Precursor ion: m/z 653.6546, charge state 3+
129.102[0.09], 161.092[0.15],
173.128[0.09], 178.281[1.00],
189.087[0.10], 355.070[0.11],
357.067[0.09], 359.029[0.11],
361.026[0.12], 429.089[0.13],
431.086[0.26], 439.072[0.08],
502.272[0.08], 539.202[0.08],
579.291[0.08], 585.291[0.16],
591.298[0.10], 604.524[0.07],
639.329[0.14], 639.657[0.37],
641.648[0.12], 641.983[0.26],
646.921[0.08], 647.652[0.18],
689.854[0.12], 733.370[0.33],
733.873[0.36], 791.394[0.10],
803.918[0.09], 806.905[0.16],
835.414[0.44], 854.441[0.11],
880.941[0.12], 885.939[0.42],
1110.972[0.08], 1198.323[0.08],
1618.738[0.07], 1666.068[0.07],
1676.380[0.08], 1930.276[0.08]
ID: TSTGFSTGGATKEDIALM(ox)R (confidence 0.90)
Elemental formula: C81H135N23O31S | Monoisotopic mass: 1957.9415 Da | Bonds covered: 6 of 18 | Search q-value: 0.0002 | Source protein: Deoxyribose-phosphate aldolase (deoC, P39121) | Location: 153-171 | Species: Bacillus subtilis | Measured neutral mass: 1957.942 Da
Identified fragments: 639.329 is y12++, 689.854 is y13++, 733.370 is y14++, 806.905 is y15++, 835.414 is y16++, 885.939 is y17++, 189.087 is b2, 161.092 is a2, 647.652 is p-H2O+++, 733.873 is y14++ M+1

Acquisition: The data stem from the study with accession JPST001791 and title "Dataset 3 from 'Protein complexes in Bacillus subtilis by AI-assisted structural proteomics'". Biological source: Bacillus subtilis subsp. subtilis str. 168. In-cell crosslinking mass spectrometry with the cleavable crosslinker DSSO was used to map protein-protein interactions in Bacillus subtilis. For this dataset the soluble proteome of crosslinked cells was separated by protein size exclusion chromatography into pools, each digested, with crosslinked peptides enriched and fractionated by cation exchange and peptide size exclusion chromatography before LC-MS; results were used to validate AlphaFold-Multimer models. Sample details: strain: 168; material: cells, soluble proteome; treatment: in-cell crosslinking with DSSO; extract: crosslinked peptides enriched by cation exchange and size exclusion chromatography. Cleaved with trypsin. Acquired on Orbitrap Fusion Lumos.